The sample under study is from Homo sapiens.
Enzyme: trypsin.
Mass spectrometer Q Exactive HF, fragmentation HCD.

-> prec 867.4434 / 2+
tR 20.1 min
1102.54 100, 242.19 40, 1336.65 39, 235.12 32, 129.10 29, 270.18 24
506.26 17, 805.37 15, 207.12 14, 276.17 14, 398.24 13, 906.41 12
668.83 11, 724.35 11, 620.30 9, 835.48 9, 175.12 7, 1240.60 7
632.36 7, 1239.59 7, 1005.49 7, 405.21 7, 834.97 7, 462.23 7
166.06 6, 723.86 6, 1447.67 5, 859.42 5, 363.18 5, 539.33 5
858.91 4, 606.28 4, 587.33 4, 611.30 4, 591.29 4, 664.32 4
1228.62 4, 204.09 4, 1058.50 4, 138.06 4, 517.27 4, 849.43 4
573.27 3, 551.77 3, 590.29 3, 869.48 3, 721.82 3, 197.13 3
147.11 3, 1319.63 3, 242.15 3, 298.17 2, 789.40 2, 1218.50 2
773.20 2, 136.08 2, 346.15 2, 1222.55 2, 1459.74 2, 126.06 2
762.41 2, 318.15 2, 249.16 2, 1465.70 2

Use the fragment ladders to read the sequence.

A neutral mass of 1732.872 Da follows from the precursor at m/z 867.4434 with charge 2+.

y-ion ladder, read starting at the C-terminus, from H2O plus a proton (19.018):
y1 175.12: +156.10 = R
y2 276.17: +101.05 = T
y3 405.21: +129.04 = E
y4 506.26: +101.05 = T
y(n) 805.37: +299.11 = an unresolved gap
y(n) 906.41: +101.04 = T
y(n) 1005.49: +99.08 = V
y(n) 1102.54: +97.05 = P
y(n) 1239.59: +137.05 = H
y(n) 1336.65: +97.06 = P
Step from the final y ion to the whole peptide (MH+): 397.23 = an unresolved gap

b ladder (N-terminus first), start = proton (1.007):
b2 270.18: +269.17 = a gap that could be L/I + R
b3 398.24: +128.06 = Q
b5 632.36: +234.12 = a gap that could be A + Y, or F + S, or H + P

Partial sequence: {269.17}QPHPVT{299.11}TETR.

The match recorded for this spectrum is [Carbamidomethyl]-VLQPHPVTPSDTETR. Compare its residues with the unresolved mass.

269.17 Da is [Carbamidomethyl]-VL, whose residues add up to 269.174.
299.11 Da is PSD, whose residues add up to 299.112.
The peptide's calculated mass is 1732.874 Da.

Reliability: highly likely, 85%
Assigned peaks:
* 175.12 = y1
* 276.17 = y2
* 405.21 = y3
* 506.26 = y4
* 805.37 = y7
* 906.41 = y8
* 1005.49 = y9
* 1102.54 = y10
* 551.77 = y10 2+
* 1239.59 = y11
* 620.30 = y11 2+
* 1336.65 = y12
* 668.83 = y12 2+
* 789.40 = y14 2+
* 270.18 = b2
* 398.24 = b3
* 632.36 = b5
* 611.30 = y11-H2O 2+
* 1319.63 = y12-NH3
* 1447.67 = y13-NH3
* 723.86 = y13-H2O 2+
* 724.35 = y13-NH3 2+
* 129.10 = a1
* 242.19 = a2
* 197.13 = internal PV
* 207.12 = internal PH-CO
* 235.12 = internal PH
* 242.15 = internal LQ
* 298.17 = internal PVT
* 363.18 = internal QPH
* 1240.60 = y11 isotope